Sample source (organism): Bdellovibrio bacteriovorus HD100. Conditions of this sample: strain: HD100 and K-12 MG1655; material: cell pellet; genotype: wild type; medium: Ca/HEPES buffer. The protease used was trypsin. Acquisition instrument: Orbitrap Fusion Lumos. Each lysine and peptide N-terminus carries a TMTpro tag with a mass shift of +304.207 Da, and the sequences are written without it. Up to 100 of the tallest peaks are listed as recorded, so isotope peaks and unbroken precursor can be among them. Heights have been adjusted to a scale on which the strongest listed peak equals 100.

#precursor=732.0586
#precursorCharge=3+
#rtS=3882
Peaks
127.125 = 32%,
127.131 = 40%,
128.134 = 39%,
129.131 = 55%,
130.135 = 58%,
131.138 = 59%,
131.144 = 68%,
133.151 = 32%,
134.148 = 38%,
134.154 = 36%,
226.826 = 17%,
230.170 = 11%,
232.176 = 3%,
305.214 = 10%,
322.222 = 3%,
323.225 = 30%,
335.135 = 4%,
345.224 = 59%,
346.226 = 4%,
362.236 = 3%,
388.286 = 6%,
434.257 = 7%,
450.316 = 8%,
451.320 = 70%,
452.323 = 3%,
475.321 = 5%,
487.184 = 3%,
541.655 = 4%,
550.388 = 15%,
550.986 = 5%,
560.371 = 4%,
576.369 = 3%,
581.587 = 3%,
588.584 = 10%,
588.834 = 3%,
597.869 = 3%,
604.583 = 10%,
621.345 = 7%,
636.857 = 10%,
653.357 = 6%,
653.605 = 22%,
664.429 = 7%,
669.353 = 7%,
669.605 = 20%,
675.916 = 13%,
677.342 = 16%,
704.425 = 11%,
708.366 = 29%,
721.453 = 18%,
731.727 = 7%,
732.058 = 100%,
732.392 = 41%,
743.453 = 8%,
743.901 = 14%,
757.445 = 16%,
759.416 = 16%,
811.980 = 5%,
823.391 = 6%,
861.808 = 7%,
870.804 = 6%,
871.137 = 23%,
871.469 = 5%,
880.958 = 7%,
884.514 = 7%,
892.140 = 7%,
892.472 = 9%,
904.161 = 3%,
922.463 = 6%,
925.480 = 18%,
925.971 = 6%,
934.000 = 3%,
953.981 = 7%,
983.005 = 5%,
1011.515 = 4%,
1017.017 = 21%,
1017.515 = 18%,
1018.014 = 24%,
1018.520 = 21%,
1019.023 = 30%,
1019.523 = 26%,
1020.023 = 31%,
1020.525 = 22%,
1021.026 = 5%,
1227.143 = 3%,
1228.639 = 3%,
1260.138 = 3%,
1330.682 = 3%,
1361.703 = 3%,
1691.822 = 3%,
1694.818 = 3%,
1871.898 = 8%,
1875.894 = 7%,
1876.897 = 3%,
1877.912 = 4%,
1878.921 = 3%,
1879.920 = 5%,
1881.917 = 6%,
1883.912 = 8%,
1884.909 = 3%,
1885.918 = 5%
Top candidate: EGADYKVDFTDGIR (prob. 0.99)
Calculated mass: 2193.1563 Da | Error: -1.1 ppm | Intensity explained: 52% | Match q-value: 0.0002 | Taxon: Bdellovibrio bacteriovorus | Precursor neutral mass: 2193.154 Da
Marked peaks:
ion	m/z
reporter	127.125
reporter	127.131
reporter	128.134
reporter	129.131
reporter	130.135
reporter	131.138
reporter	131.144
reporter	133.151
reporter	134.148
reporter	134.154
intact tag	305.214
y3	345.224
y3 isotope	346.226
b1	434.257
b6++	636.857
b4	677.342
y6	708.366
parent+++	732.058
parent+++ isotope	732.392
b8++	743.901
y10++	759.416
y7	823.391
y13++	880.958
y8	922.463
b11++	925.480
b12++	953.981